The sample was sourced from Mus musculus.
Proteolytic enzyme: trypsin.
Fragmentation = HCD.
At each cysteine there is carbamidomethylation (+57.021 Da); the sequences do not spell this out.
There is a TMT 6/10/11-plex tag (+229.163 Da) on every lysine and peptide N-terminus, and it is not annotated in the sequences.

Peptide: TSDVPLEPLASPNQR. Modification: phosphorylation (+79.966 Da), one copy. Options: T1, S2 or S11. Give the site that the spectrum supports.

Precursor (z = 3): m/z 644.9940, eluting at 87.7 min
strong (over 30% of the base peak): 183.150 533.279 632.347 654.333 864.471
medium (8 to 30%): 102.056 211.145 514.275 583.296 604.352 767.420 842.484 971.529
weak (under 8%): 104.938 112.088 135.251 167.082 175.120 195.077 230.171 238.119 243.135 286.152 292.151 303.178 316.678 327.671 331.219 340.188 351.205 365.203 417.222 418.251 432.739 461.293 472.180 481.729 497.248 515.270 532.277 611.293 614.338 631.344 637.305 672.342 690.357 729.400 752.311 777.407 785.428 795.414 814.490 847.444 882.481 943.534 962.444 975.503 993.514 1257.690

The site that agrees with b3 at 533.279, b4 at 632.347 and b6 at 842.484 is S11 and not S2. The modification must be on S11, not on T1, to fit b3 at 533.279, b4 at 632.347 and b6 at 842.484. With the modification at S11, the peptide reads TSDVPLEPLAS(ph)PNQR.

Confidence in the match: 0.99
Fragment ions:
  102.056 immonium E
  112.088 immonium R-NH3
  175.120 y1
  183.150 int(PL-CO)
  211.145 int(PL)
  230.171 tag ion
  243.135 int(LE)
  286.152 y2-NH3
  292.151 y5-H3PO4 2+
  303.178 y2
  327.671 y6-H3PO4 2+
  331.219 b1
  340.188 int(PLE)
  417.222 y3
  418.251 b2
  432.739 y8-H3PO4 2+
  481.729 y8 2+
  497.248 y4-NH3
  514.275 y4
  515.270 b3-H2O
  533.279 b3
  583.296 y5-H3PO4
  604.352 a4
  614.338 b4-H2O
  632.347 b4
  654.333 y6-H3PO4
  729.400 b5
  752.311 y6
  767.420 y7-H3PO4
  814.490 a6
  842.484 b6
  864.471 y8-H3PO4
  943.534 a7
  962.444 y8
  971.529 b7
  993.514 y9-H3PO4